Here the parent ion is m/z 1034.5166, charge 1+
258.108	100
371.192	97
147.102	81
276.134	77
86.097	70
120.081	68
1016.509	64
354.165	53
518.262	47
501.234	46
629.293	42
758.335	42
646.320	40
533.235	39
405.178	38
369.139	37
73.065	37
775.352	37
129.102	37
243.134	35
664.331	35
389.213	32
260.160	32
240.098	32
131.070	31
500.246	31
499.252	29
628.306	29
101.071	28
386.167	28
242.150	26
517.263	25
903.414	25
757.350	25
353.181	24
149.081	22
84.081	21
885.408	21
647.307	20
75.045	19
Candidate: QEIFQEQL
P(correct): 99%
Chemical formula: C46H71N11O16
Error: +1.3 ppm
Bonds covered: 6 of 7
Protein: Coatomer subunit gamma-1 (COPG1, Q9Y678)
Organism: Homo sapiens
Interpreted peaks:
86.097	L/I immonium
101.071	a1
120.081	F immonium
242.150	y2-H2O
243.134	internal EI
258.108	b2
260.160	y2
276.134	internal FQ
371.192	b3
386.167	internal QEQ
405.178	internal FQE
499.252	y4-H2O
500.246	b4-H2O
501.234	b4-NH3
517.263	y4
518.262	b4
533.235	internal FQEQ
628.306	b5-H2O
629.293	b5-NH3
646.320	b5
647.307	y5-NH3
664.331	y5
757.350	b6-H2O
758.335	b6-NH3
885.408	b7-H2O
903.414	b7
1016.509	parent-H2O

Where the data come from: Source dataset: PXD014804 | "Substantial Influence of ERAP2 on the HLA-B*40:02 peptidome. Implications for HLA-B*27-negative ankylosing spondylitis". organism=Homo sapiens. Take into account that no protease digestion was applied to these peptides. Fragmentation by HCD; spectra measured on Q Exactive.